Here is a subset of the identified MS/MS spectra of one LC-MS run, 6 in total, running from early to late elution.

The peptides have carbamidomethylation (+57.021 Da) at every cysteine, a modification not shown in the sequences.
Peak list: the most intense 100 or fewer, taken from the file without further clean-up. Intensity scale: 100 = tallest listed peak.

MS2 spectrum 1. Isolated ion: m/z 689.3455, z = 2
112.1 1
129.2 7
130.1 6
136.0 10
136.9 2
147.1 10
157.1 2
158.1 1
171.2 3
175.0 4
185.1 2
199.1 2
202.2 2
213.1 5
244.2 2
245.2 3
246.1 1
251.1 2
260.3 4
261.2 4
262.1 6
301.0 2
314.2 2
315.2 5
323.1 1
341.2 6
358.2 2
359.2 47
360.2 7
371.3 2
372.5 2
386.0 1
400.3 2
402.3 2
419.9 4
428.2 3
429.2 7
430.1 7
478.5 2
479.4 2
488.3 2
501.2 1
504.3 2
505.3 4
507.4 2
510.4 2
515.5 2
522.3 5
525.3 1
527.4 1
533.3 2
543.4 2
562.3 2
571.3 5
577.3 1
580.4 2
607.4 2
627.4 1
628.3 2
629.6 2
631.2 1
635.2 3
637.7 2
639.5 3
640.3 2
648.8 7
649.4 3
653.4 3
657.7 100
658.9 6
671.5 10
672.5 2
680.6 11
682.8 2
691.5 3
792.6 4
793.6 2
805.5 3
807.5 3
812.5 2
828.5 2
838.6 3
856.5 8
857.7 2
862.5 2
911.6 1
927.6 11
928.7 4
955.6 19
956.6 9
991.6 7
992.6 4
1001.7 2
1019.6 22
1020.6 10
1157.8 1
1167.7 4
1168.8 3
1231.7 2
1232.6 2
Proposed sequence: RPLGM(+15.99)PSTYPDK
Assignment confidence: firm, 99%
Could also be: none
Modified residues: oxidation on M5
Precursor mass error: +0.4 ppm
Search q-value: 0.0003
Source protein: Elongation of fatty acids protein (TGME49_205350, A0A125YTU8)
Protein positions: 14-25
Fragment annotation: y1 = 147.1, y2 = 262.1, y3 = 359.2, y4 = 522.3, y7 = 807.5, b5 = 571.3, b8 = 856.5, b9 = 1019.6, b11 = 1231.7, y2-H2O = 244.2, y2-NH3 = 245.2, y3-H2O = 341.2, y4-NH3 = 505.3, b8-H2O = 838.6, a5 = 543.4, precursor-H2O^2 = 680.6, imm Y = 136.0, y3 iso1 = 360.2, b8 iso1 = 857.7, b9 iso1 = 1020.6, b11 iso1 = 1232.6

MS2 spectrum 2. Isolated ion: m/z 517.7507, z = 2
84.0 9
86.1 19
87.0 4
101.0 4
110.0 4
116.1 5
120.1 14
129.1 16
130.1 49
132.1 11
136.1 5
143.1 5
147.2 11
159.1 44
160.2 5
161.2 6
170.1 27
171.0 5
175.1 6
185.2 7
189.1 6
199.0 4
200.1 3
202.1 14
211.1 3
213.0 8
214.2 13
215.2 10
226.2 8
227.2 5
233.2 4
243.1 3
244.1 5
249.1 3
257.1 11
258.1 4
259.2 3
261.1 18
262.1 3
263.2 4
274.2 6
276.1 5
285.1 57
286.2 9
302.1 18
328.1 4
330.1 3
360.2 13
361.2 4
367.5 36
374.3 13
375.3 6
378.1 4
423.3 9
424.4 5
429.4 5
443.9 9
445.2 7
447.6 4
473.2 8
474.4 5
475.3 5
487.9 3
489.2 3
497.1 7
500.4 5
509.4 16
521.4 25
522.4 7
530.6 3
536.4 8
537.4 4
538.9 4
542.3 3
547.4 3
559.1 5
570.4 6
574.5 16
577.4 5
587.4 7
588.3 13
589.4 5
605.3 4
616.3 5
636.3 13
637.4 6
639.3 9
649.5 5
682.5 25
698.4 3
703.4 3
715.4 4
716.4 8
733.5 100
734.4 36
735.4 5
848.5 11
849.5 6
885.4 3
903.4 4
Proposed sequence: WDPDFLNK
Assignment confidence: firm, 99%
Could also be: none
Modified residues: none
Precursor mass error: -0.0 ppm
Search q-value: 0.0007
Source protein: Uncharacterized protein (TGME49_274120, S8GJQ7)
Protein positions: 84-91
Fragment annotation: y1 = 147.2, y2 = 261.1, y3 = 374.3, y4 = 521.4, y5 = 636.3, y6 = 733.5, y6^2 = 367.5, y7 = 848.5, b2 = 302.1, y1-H2O = 129.1, y1-NH3 = 130.1, y2-NH3 = 244.1, y6-H2O = 715.4, y6-NH3 = 716.4, a2 = 274.2, imm L/I = 86.1, imm F = 120.1, y4 iso1 = 522.4, y5 iso1 = 637.4, y6 iso1 = 734.4, y7 iso1 = 849.5

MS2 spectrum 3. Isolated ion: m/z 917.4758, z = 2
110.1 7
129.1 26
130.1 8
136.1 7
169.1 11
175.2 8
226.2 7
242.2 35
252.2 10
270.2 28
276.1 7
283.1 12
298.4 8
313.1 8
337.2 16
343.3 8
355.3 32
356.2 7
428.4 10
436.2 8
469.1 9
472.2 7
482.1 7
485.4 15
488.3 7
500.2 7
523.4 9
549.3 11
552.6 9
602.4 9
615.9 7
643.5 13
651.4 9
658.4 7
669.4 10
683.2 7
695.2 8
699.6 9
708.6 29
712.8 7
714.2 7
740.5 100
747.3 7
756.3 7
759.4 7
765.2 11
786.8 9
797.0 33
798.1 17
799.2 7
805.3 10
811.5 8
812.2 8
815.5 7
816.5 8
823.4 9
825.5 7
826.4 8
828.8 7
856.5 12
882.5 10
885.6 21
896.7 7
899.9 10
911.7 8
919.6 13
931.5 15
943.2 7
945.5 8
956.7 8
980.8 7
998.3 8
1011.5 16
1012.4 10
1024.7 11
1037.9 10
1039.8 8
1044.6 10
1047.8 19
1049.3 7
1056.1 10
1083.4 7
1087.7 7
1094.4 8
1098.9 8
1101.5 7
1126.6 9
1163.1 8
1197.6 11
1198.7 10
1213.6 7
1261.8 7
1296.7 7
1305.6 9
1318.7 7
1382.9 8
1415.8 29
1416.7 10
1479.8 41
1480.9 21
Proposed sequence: LKLPGQADEAFDLM(+15.99)AAK
Assignment confidence: firm, 99%
Could also be: none
Modified residues: oxidation on M14
Precursor mass error: +1.5 ppm
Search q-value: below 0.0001
Source protein: Uncharacterized protein (TGME49_206710, S8F8M9)
Protein positions: 638-654
Fragment annotation: y4 = 436.2, y5 = 549.3, y7 = 811.5, y8 = 882.5, y9 = 1011.5, y10 = 1126.6, y11 = 1197.6, y14 = 1479.8, y14^2 = 740.5, y15^2 = 797.0, b2 = 242.2, b3 = 355.3, b7 = 708.6, b8 = 823.4, b12^2 = 643.5, y1-H2O = 129.1, b3 iso1 = 356.2, y9 iso1 = 1012.4, y11 iso1 = 1198.7, y14 iso1 = 1480.9

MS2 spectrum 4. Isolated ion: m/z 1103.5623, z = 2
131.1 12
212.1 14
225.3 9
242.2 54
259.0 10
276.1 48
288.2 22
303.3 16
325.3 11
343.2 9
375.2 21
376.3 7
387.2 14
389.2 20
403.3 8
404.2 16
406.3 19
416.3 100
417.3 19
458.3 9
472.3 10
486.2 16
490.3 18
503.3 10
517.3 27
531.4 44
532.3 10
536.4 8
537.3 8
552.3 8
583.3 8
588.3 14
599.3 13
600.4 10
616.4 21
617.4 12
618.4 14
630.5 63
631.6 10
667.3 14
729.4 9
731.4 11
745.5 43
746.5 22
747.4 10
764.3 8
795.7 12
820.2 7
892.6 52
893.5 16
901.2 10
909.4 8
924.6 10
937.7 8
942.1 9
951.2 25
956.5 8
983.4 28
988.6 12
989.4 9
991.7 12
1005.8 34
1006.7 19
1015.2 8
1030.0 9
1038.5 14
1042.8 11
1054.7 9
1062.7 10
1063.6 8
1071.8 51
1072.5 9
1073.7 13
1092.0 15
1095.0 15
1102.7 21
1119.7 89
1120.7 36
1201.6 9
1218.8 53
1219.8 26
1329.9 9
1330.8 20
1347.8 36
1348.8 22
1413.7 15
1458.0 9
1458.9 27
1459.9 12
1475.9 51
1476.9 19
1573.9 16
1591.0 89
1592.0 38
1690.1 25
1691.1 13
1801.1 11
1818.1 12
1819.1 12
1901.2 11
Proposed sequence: IQM(+15.99)QVDQEVNLFDVDLRK
Assignment confidence: firm, 99%
Could also be: none
Modified residues: oxidation on M3
Precursor mass error: +0.0 ppm
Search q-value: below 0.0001
Source protein: Transmembrane protein (TGME49_311230, A0A125YPQ0)
Protein positions: 3667-3684
Fragment annotation: y2 = 303.3, y3 = 416.3, y4 = 531.4, y5 = 630.5, y6 = 745.5, y7 = 892.6, y8 = 1005.8, y9 = 1119.7, y10 = 1218.8, y11 = 1347.8, y12 = 1475.9, y13 = 1591.0, y14 = 1690.1, y15 = 1818.1, b2 = 242.2, b3 = 389.2, b4 = 517.3, b5 = 616.4, b6 = 731.4, b8 = 988.6, b10 = 1201.6, y11-NH3 = 1330.8, y13-NH3 = 1573.9, b2-NH3 = 225.3, b5-NH3 = 599.3, a5 = 588.3, y3 iso1 = 417.3, y4 iso1 = 532.3, y5 iso1 = 631.6, y6 iso1 = 746.5, y7 iso1 = 893.5, b8 iso1 = 989.4, y8 iso1 = 1006.7, y9 iso1 = 1120.7, y10 iso1 = 1219.8, y11 iso1 = 1348.8, y12 iso1 = 1476.9, y13 iso1 = 1592.0, y14 iso1 = 1691.1, y15 iso1 = 1819.1

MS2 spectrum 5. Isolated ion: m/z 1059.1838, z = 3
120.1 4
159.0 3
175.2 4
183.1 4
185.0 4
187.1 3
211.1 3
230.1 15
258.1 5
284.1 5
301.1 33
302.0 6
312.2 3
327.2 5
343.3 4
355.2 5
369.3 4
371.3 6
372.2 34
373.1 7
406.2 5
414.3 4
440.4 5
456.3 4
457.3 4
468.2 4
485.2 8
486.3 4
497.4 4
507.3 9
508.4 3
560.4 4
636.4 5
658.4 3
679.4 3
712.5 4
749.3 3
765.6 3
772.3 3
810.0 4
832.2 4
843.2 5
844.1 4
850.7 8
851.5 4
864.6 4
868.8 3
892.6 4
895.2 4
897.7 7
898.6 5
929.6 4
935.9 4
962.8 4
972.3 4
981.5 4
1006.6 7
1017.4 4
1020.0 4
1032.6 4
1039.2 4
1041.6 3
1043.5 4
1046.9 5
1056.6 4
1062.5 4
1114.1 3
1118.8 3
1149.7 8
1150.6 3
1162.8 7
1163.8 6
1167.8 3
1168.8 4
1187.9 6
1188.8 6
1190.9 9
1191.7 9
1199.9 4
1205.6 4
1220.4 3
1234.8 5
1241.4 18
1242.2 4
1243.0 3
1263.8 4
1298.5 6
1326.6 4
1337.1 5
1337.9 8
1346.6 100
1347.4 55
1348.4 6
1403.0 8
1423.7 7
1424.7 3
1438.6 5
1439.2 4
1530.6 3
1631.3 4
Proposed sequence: NDAALPLTGSCFQDRPALVSPDTIETGMAK
Assignment confidence: firm, 99%
Could also be: none
Modified residues: only the fixed ones
Precursor mass error: -0.9 ppm
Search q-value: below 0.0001
Source protein: Proteophosphoglycan PPG1 (PPG1, A0A125YQC7)
Protein positions: 1298-1327
Fragment annotation: y3^2 = 175.2, y4 = 406.2, y5 = 507.3, y6 = 636.4, y7 = 749.3, y8 = 850.7, y10 = 1062.5, y11 = 1149.7, y15^2 = 765.6, y20^2 = 1118.8, y22^2 = 1190.9, y23^2 = 1241.4, y25^2 = 1346.6, y26^2 = 1403.0, b2 = 230.1, b3 = 301.1, b4 = 372.2, b5 = 485.2, y25-NH3^2 = 1337.9, b3-NH3 = 284.1, b4-NH3 = 355.2, b5-NH3 = 468.2, imm F = 120.1, b4 iso1 = 373.1, b5 iso1 = 486.3, y5 iso1 = 508.4, y8 iso1 = 851.5, y11 iso1 = 1150.6

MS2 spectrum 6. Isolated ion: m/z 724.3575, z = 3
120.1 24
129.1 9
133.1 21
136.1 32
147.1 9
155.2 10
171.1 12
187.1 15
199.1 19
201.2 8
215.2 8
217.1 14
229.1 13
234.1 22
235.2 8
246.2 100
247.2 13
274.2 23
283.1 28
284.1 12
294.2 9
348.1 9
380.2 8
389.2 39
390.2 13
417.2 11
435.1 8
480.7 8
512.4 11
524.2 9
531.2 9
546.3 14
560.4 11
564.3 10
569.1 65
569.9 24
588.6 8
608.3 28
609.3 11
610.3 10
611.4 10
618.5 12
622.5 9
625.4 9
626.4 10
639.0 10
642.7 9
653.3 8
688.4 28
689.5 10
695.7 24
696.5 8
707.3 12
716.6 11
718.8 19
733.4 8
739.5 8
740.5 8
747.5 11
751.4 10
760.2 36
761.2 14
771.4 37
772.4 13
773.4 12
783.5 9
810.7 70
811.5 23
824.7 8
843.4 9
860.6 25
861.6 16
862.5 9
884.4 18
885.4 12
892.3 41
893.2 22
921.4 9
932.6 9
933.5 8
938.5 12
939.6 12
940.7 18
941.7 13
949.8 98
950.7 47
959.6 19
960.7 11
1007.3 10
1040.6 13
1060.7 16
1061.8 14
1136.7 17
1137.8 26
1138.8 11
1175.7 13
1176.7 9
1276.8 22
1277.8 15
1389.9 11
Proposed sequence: CLDYTELTDTVIERVESK
Assignment confidence: firm, 99%
Could also be: none
Modified residues: only the fixed ones
Precursor mass error: +2.0 ppm
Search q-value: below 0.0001
Source protein: Apical membrane antigen AMA1 (TGME49_255260, S8GKS3)
Protein positions: 304-321
Fragment annotation: y1 = 147.1, y2 = 234.1, y5 = 618.5, y6 = 747.5, y7 = 860.6, y8 = 959.6, y8^2 = 480.7, y9 = 1060.7, y9^2 = 531.2, y10 = 1175.7, y10^2 = 588.6, y11 = 1276.8, y11^2 = 639.0, y12 = 1389.9, y12^2 = 695.7, y13^2 = 760.2, y14^2 = 810.7, y15^2 = 892.3, y16^2 = 949.8, b2 = 274.2, b3 = 389.2, b5 = 653.3, a1 = 133.1, a2 = 246.2, a4 = 524.2, imm Y = 136.1, b3 iso1 = 390.2, y7 iso1 = 861.6, y8 iso1 = 960.7, y10 iso1 = 1176.7, y11 iso1 = 1277.8

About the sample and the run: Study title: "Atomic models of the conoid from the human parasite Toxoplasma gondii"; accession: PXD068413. Source species: Toxoplasma gondii. Digested with trypsin. Spectra from Orbitrap Eclipse. Fragment masses are of low resolution, good to about 0.5 m/z.